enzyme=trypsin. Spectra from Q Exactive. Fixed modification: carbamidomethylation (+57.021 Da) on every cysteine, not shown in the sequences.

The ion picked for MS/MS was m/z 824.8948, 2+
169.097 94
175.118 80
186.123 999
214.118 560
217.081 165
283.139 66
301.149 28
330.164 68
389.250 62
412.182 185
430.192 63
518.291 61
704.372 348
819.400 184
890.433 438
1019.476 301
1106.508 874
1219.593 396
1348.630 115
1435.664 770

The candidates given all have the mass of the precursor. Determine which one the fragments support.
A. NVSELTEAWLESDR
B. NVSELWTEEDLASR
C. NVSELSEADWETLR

Chosen: C (NVSELSEADWETLR). b and y ions with a match: 8 for A, 9 for B and 14 for C.

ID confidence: very strong
Peak annotations: [(175.118, "y1"), (186.123, "a2"), (214.118, "b2"), (217.081, "int(SE)"), (283.139, "b3-H2O"), (301.149, "b3"), (330.164, "int(SEL)"), (389.250, "y3"), (412.182, "b4-H2O"), (430.192, "b4"), (518.291, "y4"), (704.372, "y5"), (819.400, "y6"), (890.433, "y7"), (1019.476, "y8"), (1106.508, "y9"), (1219.593, "y10"), (1348.630, "y11"), (1435.664, "y12")]